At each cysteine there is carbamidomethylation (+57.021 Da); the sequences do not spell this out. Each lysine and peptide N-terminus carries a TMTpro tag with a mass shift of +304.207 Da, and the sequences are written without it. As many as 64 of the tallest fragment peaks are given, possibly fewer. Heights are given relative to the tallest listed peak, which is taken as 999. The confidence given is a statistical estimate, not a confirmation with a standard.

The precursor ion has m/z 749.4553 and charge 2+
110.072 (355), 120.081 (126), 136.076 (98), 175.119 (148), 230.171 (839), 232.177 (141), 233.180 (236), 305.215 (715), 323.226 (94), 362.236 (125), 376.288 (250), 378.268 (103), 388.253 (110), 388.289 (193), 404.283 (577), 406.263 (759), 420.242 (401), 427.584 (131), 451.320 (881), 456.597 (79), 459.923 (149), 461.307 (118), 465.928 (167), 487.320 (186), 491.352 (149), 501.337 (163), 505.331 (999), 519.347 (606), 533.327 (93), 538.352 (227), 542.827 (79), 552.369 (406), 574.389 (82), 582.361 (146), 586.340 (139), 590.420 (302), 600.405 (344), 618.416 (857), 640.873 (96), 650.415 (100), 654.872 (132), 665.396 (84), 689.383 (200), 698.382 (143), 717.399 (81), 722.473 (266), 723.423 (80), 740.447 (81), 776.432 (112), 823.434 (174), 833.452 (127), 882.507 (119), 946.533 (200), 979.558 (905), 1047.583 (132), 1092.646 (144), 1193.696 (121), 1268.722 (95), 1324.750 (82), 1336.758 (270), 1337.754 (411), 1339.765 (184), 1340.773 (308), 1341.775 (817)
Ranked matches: {"TLPCGLTK": "99%"}
Modified residues: only the fixed ones | Monoisotopic mass: 1496.8882 Da | Share of listed intensity explained: 34% | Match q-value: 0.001 | Taxon: Homo sapiens | Observed mass: 1496.896 Da
Assignments: intact tag 305.215, a1 378.268, b1 406.263, y1 451.320, a2 491.352, b2-18 501.337, b2 519.347, y2 552.369, y4 722.473, prec-18^2 740.447, b4 776.432, b5 833.452, y5 882.507, b6 946.533, y6 979.558, b7 1047.583, y7 1092.646

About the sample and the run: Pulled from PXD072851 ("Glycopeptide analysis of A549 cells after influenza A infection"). Sample conditions: organism: Homo sapiens; influenza A virus; strain: A549; material: cells; fraction: F14. Cleaved with trypsin. For these spectra the fragmentation method was HCD.